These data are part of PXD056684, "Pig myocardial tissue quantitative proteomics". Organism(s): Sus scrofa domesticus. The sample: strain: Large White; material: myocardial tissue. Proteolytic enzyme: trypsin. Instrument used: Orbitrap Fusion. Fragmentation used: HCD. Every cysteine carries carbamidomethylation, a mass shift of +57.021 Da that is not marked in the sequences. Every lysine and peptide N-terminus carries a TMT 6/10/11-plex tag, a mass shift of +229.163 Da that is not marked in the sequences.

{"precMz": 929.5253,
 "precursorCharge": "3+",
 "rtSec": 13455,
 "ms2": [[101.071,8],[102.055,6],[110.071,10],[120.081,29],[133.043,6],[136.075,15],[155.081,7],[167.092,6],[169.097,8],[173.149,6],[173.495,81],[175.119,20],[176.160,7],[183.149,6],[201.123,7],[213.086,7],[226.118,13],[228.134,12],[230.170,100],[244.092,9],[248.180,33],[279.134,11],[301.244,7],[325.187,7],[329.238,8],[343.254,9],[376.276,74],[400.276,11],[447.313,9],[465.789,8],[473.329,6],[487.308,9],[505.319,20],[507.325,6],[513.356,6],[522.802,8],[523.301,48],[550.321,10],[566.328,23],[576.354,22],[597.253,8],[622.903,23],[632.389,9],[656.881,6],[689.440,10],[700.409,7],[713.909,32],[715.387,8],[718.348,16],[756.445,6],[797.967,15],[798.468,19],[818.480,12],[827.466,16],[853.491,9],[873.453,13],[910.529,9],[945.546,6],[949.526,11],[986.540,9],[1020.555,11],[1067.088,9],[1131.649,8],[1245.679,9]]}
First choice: LN[Deamidated]KDDPIGNINLAMEIAEK (95%)
Chemical formula: C114[13C]12H211N26[15N]3O38S
Theoretical neutral mass: 2785.5504 Da
Cleavages seen: 13 of 18
Taxon: Sus scrofa
Measured neutral mass: 2785.554 Da
Stretches of unproven order: N2-D4, P6-G8, I10-N11
Assignments: [(102.06, "immonium E"), (230.17, "cleaved tag"), (343.25, "b1"), (376.28, "y1"), (465.79, "b4 2+"), (487.31, "y2-H2O"), (505.32, "y2"), (523.30, "b5 2+"), (576.35, "y3"), (656.88, "b8 2+"), (689.44, "y4"), (713.91, "b9 2+"), (818.48, "y5"), (827.47, "b11 2+"), (910.53, "b13-H2O 2+"), (949.53, "y6"), (1020.56, "y7")]